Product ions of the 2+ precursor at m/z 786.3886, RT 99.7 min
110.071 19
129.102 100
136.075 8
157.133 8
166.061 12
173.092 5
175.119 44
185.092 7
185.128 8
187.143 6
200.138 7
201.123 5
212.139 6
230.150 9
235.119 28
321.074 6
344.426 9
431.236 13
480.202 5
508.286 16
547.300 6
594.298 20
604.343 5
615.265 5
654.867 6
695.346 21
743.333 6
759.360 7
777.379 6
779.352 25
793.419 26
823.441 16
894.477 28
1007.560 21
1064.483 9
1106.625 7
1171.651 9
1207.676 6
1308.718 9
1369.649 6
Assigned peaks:
- y1 +R, 175.119
- y4 +GYL, 508.286
- y7 +GVE, 793.419
- b5, 480.202
- b8 +LAD, 779.352
- b11 +GVE, 1064.483
- prec-H2O 2+, 777.379
- Imm-Y, 136.075
Peptide candidates:
  GATVELADGVEGYLR plus a sodium ion in place of a proton (+21.982 Da), site not determined: 0.30
Neutral mass: 1570.763 Da

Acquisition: Digest: trypsin. The instrument in this experiment was Q Exactive.